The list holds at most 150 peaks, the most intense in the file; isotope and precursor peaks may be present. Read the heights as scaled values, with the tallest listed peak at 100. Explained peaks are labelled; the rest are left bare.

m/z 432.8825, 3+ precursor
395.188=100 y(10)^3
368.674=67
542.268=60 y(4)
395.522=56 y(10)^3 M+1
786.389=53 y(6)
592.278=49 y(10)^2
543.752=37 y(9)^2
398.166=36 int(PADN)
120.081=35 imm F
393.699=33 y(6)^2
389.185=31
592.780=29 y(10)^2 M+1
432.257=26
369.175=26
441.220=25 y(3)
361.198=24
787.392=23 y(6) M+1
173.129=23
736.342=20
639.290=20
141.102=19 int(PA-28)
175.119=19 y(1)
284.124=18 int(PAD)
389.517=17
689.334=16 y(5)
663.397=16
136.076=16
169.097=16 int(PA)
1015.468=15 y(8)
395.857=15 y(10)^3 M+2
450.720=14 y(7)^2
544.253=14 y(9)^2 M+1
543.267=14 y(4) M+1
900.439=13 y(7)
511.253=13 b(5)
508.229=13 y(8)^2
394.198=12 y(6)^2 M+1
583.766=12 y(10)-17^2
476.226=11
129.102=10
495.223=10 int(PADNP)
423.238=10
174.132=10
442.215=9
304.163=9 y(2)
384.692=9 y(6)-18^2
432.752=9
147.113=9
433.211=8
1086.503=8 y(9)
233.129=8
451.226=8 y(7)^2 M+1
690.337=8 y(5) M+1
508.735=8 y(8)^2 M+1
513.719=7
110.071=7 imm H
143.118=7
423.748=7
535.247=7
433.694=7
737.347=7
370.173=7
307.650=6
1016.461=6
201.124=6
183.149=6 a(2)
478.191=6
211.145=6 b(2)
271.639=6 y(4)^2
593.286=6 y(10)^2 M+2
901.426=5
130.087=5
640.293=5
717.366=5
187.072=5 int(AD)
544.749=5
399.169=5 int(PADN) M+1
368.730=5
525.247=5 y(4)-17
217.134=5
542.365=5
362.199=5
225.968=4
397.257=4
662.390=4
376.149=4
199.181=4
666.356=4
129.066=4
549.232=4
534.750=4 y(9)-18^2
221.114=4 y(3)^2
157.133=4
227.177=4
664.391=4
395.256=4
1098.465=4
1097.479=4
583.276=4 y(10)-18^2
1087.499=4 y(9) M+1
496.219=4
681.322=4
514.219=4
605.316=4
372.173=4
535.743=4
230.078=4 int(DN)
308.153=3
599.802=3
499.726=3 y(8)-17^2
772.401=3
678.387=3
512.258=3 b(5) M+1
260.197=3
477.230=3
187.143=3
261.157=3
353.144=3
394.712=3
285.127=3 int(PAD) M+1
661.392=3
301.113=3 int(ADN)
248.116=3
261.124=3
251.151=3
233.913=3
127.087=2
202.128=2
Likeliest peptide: IPADNPFTHER
Confidence: almost certain, 99%
Not ruled out: none
Calculated mass: 1295.6258 Da
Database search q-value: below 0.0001
Observed mass: 1295.626 Da
Residues the ladder does not order: none

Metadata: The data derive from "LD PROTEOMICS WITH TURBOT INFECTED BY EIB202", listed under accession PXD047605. The specimen is from Scophthalmus maximus. Protease for the digest: trypsin. Fragmentation by HCD; spectra measured on Q Exactive HF.